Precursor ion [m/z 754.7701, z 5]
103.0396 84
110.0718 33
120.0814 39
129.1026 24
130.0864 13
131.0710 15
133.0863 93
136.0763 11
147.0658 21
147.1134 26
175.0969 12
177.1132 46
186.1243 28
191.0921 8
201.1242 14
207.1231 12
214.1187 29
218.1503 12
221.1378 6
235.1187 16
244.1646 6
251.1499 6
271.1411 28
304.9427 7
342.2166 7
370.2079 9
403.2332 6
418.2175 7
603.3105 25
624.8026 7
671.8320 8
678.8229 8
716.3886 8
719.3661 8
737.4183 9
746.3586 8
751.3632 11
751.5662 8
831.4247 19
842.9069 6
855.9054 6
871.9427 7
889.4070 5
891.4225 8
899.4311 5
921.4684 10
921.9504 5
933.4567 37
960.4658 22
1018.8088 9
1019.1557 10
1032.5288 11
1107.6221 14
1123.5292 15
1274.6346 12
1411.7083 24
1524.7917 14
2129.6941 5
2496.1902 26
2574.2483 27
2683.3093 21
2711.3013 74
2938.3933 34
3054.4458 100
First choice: FNRPGFVDVLEHLSETFANDREHVEDIAENAAK
How sure: 99%
Mods: none
Chemical formula: C165H249N47O55
Calculated mass: 3768.8132 Da
Matched intensity: 54%
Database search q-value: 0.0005
Protein match: Uncharacterized protein YyaL (yyaL, P37512)
Protein positions: 134-166
Neutral mass: 3768.814 Da
Order not shown by the fragments: F1-R3, P4-F6, V7-D8, L10-E11, S14-T16, N19-E22, A28-E29, N30-A31
Interpreted peaks:
Imm-H: 110.07
Imm-F: 120.08
y1-18: 129.10
y1-17: 130.09
y1: 147.11
y2-17: 201.12
y2: 218.15
internal HL: 251.15
y4: 403.23
b3: 418.22
y6: 603.31
y7: 716.39
b6: 719.37
parent-17^5+: 751.36
parent-17^5+ M+1: 751.57
y8: 831.42
y15^2+: 855.91
y16^2+: 891.42
b16^2+: 921.47
b8: 933.46
y9: 960.47
b26^3+: 1018.81
b9: 1032.53
y20^2+: 1123.53
b11: 1274.63
b12: 1411.71
b13: 1524.79
y22: 2496.19
b22: 2574.25
a23: 2683.31
b23: 2711.30
b26: 3054.45

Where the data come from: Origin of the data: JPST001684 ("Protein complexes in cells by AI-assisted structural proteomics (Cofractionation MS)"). In terms of species, the sample is from Bacillus subtilis subsp. subtilis str. 168. Sample details: strain: 168. Enzyme used for proteolysis: trypsin. The experiment used Q Exactive as its mass spectrometer.